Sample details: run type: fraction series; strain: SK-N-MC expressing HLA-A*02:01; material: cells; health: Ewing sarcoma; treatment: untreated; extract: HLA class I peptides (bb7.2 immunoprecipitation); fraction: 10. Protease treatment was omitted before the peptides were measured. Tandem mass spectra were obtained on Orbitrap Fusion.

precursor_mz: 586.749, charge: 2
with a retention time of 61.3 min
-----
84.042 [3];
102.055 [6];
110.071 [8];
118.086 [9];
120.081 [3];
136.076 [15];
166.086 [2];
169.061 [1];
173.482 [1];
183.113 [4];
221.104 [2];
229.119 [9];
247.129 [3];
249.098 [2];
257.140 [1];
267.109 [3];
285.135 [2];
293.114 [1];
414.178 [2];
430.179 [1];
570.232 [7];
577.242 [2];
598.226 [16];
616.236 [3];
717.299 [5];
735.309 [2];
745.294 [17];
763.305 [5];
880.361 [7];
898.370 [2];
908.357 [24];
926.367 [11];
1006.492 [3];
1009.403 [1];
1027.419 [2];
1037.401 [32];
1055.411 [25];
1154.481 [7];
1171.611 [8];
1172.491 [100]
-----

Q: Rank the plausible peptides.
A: EGYEHFYEV (prob. 99%)

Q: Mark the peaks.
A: 102.055 -> a1, 110.071 -> H immonium, 118.086 -> y1, 120.081 -> F immonium, 136.076 -> Y immonium, 169.061 -> b2-H2O, 229.119 -> y2-H2O, 247.129 -> y2, 249.098 -> int(EH-H2O), 257.140 -> int(HF-CO), 267.109 -> int(EH), 285.135 -> int(HF), 293.114 -> int(YE), 414.178 -> int(EHF), 577.242 -> int(YEHF), 598.226 -> b5-H2O, 616.236 -> b5, 735.309 -> a6, 745.294 -> b6-H2O, 763.305 -> b6, 898.370 -> a7, 908.357 -> b7-H2O, 926.367 -> b7, 1027.419 -> a8, 1037.401 -> b8-H2O, 1055.411 -> b8, 1172.491 -> prec

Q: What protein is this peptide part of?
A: Nardilysin (NRDC, O43847), residues 513 to 521.

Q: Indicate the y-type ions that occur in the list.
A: y1 and y2.